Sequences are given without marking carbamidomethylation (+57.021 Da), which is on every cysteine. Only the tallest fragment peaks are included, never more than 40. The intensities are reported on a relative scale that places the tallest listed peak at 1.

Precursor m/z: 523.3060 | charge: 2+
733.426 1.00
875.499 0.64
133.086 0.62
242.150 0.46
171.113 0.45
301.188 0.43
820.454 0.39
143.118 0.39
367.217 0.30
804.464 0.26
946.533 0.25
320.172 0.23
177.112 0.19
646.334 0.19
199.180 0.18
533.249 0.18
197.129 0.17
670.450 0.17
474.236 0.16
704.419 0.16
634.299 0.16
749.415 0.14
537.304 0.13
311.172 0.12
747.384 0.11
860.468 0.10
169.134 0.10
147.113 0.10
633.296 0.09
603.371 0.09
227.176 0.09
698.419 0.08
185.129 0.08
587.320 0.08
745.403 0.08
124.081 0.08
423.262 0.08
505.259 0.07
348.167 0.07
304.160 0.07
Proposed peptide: VAAAPVNYLK (prob. 0.99)
PTMs: none
Elemental formula: C49H80N12O13
Monoisotopic mass: 1044.5968 Da
Bonds covered: 7 of 9
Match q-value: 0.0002
Protein match: Zinc metalloprotease Rip1 (rip1, P9WHS3)
Observed mass: 1044.597 Da
Stretches of unproven order: P5-V6, Y8-L9
Identified fragments:
733.426 1.00 <y6>
875.499 0.64 <y8>
133.086 0.62 <n/a>
242.150 0.46 <b3>
171.113 0.45 <b2>
301.188 0.43 <n/a>
820.454 0.39 <n/a>
143.118 0.39 <a2>
367.217 0.30 <y6++>
804.464 0.26 <y7>
946.533 0.25 <y9>
320.172 0.23 <n/a>
177.112 0.19 <n/a>
646.334 0.19 <n/a>
199.180 0.18 <n/a>
533.249 0.18 <n/a>
197.129 0.17 <internal-PV>
670.450 0.17 <n/a>
474.236 0.16 <internal-PVNY>
704.419 0.16 <n/a>
634.299 0.16 <n/a>
749.415 0.14 <n/a>
537.304 0.13 <y4>
311.172 0.12 <internal-PVN>
747.384 0.11 <n/a>
860.468 0.10 <n/a>
169.134 0.10 <internal-PV-CO>
147.113 0.10 <y1>
633.296 0.09 <n/a>
603.371 0.09 <n/a>
227.176 0.09 <n/a>
698.419 0.08 <n/a>
185.129 0.08 <n/a>
587.320 0.08 <internal-PVNYL>
745.403 0.08 <n/a>
124.081 0.08 <n/a>
423.262 0.08 <y3>
505.259 0.07 <n/a>
348.167 0.07 <n/a>
304.160 0.07 <n/a>

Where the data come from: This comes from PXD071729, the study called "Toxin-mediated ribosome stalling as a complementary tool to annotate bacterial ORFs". Taxon: Mycobacterium tuberculosis H37Rv. The protease used was trypsin. Acquisition was done on Orbitrap Eclipse.